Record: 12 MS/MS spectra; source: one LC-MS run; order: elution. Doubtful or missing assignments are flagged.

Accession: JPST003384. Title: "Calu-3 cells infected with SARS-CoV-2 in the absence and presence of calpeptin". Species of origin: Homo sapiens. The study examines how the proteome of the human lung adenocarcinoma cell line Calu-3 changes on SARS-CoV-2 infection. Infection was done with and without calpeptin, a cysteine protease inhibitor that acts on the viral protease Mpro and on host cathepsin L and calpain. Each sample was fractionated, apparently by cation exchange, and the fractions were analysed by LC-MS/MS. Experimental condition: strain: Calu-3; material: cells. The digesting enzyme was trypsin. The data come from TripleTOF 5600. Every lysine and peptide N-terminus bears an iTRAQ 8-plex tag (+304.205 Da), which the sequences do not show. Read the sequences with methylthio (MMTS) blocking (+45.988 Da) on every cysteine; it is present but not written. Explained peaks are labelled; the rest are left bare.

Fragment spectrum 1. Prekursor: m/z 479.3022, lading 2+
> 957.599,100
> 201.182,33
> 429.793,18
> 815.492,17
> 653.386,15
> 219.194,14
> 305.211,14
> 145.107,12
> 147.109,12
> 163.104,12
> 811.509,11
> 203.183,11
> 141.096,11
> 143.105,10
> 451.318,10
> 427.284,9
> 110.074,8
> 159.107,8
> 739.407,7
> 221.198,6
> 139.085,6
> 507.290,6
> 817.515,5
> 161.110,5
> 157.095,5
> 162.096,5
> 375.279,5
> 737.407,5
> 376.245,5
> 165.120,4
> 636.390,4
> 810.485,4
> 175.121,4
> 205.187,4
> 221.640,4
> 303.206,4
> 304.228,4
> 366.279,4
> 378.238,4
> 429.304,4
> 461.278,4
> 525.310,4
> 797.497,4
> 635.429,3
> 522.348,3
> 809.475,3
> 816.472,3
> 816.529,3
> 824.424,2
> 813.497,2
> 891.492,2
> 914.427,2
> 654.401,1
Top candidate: no peptide assigned

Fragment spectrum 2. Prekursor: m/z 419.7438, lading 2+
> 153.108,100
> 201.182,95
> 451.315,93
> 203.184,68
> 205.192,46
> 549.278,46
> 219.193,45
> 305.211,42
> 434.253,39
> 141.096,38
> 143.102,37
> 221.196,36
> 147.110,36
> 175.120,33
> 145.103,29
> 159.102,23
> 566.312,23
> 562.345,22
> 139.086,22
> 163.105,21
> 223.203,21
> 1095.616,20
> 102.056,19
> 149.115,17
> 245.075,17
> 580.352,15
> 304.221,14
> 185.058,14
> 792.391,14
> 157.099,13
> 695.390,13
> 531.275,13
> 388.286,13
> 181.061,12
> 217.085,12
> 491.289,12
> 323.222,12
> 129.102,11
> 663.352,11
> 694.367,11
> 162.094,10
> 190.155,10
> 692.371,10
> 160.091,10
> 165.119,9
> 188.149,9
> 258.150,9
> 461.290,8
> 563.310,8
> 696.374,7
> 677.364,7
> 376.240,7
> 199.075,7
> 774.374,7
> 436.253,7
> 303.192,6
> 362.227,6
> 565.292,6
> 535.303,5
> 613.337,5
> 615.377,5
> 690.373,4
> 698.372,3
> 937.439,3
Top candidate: unknown

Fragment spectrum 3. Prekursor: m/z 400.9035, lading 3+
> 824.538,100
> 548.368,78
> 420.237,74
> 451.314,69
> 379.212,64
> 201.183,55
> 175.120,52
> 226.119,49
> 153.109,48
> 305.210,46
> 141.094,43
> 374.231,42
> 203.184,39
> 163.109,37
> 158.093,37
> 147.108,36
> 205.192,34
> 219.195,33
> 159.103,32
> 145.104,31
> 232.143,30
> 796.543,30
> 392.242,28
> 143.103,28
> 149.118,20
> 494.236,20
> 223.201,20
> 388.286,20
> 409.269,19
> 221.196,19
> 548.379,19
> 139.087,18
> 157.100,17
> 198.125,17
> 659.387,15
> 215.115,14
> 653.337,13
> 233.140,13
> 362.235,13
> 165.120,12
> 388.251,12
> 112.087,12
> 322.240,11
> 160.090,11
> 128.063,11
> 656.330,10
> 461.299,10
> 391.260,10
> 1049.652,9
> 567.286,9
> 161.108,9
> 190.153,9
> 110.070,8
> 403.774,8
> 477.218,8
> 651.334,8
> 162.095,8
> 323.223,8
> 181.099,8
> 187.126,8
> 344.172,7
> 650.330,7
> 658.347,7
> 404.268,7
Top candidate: no peptide assigned

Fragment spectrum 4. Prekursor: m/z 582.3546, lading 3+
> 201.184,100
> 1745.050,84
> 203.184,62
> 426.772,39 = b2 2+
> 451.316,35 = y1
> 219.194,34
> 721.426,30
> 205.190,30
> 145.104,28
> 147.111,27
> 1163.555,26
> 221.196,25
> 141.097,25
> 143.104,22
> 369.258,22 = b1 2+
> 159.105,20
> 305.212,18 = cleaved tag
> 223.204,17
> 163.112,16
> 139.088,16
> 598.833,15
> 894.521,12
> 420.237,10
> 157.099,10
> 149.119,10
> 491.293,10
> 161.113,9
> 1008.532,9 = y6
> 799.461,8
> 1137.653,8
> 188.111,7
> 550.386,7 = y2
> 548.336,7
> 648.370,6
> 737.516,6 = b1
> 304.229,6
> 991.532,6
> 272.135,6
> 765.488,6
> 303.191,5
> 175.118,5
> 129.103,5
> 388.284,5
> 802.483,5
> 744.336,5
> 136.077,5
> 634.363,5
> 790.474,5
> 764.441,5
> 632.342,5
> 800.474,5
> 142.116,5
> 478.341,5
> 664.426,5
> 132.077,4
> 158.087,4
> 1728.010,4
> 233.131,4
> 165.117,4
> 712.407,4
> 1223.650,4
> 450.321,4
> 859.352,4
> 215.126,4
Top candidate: KDPDMVK (0.30); or other (0.70)

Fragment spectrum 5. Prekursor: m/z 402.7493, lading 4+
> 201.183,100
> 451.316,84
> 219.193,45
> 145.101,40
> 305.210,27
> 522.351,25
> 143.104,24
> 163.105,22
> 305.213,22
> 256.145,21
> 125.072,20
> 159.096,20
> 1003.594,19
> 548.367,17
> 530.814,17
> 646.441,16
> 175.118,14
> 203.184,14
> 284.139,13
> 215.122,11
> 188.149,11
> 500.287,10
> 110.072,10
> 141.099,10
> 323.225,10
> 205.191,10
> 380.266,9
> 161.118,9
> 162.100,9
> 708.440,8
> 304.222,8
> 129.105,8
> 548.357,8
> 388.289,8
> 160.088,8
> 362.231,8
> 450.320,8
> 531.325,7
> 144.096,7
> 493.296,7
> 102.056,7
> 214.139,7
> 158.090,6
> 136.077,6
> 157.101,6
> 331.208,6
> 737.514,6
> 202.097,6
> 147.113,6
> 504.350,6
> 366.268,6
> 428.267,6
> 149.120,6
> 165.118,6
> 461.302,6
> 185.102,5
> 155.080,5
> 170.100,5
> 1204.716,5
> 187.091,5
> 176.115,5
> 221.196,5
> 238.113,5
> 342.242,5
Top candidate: unknown

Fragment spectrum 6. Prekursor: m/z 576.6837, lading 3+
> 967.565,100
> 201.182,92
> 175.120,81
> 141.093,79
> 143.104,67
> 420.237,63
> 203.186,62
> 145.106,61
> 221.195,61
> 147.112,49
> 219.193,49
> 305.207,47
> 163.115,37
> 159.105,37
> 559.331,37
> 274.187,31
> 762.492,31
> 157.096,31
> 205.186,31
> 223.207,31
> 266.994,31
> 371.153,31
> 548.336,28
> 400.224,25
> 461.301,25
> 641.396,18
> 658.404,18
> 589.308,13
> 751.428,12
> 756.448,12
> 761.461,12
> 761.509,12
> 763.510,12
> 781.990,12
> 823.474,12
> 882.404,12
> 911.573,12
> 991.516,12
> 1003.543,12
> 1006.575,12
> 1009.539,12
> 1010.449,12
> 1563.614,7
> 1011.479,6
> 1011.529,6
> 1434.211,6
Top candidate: none found

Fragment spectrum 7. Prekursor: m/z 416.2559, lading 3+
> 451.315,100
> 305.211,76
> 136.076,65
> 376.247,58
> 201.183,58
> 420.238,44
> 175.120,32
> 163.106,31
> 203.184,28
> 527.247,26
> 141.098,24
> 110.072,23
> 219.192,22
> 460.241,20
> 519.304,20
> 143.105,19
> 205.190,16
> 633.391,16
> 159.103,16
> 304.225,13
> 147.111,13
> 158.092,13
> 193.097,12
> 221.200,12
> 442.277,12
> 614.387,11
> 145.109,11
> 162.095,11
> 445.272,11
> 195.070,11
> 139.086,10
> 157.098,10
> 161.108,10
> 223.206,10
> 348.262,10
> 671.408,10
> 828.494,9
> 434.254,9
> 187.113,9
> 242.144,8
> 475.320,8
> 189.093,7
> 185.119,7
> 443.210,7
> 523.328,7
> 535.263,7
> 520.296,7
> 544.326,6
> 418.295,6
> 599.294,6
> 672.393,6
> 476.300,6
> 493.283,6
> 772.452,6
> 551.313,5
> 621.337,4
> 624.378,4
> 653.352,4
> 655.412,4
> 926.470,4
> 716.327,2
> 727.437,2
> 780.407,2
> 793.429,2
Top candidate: unknown

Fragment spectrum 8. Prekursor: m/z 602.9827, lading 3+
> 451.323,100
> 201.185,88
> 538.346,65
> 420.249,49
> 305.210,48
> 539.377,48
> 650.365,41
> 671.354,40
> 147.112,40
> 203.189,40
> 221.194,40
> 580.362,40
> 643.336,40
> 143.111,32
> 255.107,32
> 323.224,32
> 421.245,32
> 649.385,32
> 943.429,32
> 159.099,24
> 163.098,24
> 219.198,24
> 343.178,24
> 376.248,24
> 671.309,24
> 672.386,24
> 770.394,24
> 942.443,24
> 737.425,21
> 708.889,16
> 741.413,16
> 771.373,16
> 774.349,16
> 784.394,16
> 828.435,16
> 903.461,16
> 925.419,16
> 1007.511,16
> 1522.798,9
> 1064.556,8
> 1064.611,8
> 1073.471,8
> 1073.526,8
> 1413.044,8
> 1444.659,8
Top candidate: unknown

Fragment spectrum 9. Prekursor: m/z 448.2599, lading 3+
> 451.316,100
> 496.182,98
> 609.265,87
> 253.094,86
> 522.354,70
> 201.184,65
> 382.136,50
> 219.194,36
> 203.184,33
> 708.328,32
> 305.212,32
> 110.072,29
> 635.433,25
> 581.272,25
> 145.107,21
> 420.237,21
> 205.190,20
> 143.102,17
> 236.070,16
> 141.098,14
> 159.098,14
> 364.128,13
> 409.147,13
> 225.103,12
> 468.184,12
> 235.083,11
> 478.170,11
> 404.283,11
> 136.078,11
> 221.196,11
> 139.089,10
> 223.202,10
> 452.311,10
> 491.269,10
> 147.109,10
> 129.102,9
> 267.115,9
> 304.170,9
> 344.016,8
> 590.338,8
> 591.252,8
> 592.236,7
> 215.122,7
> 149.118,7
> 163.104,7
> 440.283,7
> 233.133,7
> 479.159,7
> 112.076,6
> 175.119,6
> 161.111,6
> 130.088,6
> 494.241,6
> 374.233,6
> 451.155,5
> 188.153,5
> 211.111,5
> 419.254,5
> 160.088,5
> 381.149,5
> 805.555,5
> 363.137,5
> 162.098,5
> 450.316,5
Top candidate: no confident match

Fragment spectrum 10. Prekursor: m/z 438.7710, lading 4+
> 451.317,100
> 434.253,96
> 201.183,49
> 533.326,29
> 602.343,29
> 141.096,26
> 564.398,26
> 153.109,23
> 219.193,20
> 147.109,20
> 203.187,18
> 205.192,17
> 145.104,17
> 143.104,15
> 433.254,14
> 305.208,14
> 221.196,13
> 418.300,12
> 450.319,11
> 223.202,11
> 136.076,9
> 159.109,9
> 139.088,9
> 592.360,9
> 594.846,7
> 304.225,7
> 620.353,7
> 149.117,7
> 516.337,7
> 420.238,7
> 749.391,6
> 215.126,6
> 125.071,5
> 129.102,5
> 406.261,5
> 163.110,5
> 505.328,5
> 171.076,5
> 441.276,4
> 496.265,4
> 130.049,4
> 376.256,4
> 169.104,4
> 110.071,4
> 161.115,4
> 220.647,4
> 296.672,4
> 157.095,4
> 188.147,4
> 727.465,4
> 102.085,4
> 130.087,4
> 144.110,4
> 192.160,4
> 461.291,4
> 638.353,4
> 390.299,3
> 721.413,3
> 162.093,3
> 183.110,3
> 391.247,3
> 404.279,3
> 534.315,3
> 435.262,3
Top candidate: unidentified

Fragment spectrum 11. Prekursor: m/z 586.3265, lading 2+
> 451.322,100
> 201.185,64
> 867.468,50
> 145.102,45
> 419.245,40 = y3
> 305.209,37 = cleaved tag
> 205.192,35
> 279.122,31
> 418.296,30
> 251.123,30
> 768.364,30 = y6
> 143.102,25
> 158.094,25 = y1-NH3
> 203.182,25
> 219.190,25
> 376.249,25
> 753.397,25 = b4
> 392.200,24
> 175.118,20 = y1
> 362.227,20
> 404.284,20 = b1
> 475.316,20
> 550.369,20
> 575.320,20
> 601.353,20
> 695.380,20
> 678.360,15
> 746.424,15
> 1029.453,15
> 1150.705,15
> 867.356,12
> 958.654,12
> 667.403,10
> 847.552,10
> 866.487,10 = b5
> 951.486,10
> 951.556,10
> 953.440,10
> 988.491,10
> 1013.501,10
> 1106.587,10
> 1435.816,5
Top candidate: VYGELMR (0.35); or other (0.65)

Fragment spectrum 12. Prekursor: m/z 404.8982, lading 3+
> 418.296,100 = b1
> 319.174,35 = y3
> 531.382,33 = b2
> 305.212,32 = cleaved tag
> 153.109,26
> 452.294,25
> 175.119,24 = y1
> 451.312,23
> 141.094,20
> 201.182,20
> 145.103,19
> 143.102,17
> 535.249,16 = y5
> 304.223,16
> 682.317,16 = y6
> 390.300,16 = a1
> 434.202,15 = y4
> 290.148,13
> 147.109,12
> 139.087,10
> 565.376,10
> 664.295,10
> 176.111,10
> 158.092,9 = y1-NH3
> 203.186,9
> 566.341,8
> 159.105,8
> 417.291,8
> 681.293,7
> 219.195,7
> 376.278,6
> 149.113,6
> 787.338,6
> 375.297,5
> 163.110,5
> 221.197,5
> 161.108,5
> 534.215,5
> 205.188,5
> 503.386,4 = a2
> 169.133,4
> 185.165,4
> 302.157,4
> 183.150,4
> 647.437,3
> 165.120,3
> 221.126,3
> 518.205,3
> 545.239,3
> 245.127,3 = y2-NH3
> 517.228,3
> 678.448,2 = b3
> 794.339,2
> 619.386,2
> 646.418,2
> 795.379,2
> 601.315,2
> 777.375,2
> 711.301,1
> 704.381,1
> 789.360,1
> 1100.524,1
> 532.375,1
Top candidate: LIFTDGSR (0.90)
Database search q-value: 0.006
Protein: Phosphoglucomutase-1 (PGM1, P36871)
Protein positions: 492-499